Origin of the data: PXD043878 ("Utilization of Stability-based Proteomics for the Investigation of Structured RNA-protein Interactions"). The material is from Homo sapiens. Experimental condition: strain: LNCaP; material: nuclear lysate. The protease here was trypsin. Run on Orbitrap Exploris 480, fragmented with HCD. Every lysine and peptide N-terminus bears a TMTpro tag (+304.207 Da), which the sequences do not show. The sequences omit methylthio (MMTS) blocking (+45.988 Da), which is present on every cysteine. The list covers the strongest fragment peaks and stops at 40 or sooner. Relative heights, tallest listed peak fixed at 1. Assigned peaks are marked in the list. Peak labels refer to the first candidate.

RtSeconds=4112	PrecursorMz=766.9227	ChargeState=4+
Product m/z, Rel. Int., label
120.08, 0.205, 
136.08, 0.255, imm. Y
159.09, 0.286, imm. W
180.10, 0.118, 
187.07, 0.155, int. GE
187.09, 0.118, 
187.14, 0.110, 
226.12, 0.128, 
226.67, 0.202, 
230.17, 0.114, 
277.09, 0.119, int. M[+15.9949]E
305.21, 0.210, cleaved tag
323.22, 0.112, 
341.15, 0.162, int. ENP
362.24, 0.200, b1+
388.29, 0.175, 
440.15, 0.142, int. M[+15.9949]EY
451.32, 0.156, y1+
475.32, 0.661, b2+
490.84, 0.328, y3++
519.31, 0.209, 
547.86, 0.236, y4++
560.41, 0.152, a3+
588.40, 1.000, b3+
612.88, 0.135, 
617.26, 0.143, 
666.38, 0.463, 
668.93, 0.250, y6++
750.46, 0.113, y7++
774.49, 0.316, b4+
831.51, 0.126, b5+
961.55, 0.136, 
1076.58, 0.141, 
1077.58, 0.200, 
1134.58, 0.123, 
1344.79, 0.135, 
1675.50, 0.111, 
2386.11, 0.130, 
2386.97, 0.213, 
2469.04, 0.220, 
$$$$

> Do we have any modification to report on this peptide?
Yes. Modification entry: oxidation on M10.

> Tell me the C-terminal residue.
Lysine (K)

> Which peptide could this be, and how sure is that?
GIIWGEDTLM[+15.9949]EYLENPKK - firm, 99%

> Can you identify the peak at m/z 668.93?
The annotation at m/z 668.93 is y6++, which stands for the last 6 residues (LENPKK), charge 2+.